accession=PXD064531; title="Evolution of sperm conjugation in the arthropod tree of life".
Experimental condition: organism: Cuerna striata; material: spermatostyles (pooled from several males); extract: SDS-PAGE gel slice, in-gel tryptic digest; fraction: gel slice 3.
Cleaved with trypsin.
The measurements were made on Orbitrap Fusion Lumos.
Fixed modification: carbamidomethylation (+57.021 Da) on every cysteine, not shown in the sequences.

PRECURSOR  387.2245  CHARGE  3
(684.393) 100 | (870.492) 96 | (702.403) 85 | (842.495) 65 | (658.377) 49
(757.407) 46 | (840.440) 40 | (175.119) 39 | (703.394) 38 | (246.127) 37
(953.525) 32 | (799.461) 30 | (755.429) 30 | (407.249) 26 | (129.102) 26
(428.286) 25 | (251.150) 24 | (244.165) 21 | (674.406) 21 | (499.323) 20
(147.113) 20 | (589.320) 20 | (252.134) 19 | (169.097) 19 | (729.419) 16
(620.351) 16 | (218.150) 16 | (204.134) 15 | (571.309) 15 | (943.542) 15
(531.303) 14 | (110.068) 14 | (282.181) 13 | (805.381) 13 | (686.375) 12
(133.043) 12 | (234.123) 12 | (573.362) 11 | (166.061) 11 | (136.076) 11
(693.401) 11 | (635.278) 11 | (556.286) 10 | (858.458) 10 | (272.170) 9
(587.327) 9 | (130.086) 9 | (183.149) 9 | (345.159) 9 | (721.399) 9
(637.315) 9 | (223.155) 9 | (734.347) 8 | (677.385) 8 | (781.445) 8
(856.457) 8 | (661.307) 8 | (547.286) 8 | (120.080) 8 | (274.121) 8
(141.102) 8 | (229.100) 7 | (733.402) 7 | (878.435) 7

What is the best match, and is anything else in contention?
LHRPPTPATIG (0.95)

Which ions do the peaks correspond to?
110.068 → imm H
223.155 → a2
251.150 → b2
407.249 → b3
674.406 → a6
684.393 → b6-H2O
702.403 → b6
781.445 → b7-H2O
799.461 → b7
842.495 → a8
870.492 → b8
953.525 → b9-H2O
Likely interfering peptide: MAAAPIAK (2+, m/z 386.72): y1 147.113, y2 218.150, b3 274.121, b4 345.159, y4 428.286, y5 499.323